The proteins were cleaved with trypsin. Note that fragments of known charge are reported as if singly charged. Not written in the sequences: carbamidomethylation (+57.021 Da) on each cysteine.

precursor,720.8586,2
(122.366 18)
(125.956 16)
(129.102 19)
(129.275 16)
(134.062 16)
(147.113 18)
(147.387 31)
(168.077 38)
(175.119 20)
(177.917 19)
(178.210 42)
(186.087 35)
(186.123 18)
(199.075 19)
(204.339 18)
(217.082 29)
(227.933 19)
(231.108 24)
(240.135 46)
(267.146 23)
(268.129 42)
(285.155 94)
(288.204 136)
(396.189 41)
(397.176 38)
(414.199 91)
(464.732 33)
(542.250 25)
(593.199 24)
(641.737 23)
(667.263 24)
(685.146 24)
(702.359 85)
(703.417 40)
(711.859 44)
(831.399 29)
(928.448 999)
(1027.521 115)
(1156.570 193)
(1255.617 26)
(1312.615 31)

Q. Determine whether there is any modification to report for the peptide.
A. None.

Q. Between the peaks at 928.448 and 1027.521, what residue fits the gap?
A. The gap amounts to 99.073; the matching residue is valine (V) at residue mass 99.068.

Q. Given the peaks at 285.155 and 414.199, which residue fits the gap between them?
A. Gap 129.044: glutamate (E), residue mass 129.043.

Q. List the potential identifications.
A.
1. QGVEVPEGQNDLR | firm

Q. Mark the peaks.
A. 168.077 is b2-H2O, 175.119 is y1, 186.087 is b2, 267.146 is b3-H2O, 268.129 is b3-NH3, 285.155 is b3, 288.204 is y2, 396.189 is b4-H2O, 397.176 is b4-NH3, 414.199 is b4, 464.732 is y8++, 702.359 is y6, 711.859 is precursor-H2O++, 831.399 is y7, 928.448 is y8, 1027.521 is y9, 1156.570 is y10, 1255.617 is y11

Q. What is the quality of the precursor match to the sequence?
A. That is an error of +1.5 ppm, since the calculated m/z is 720.8575.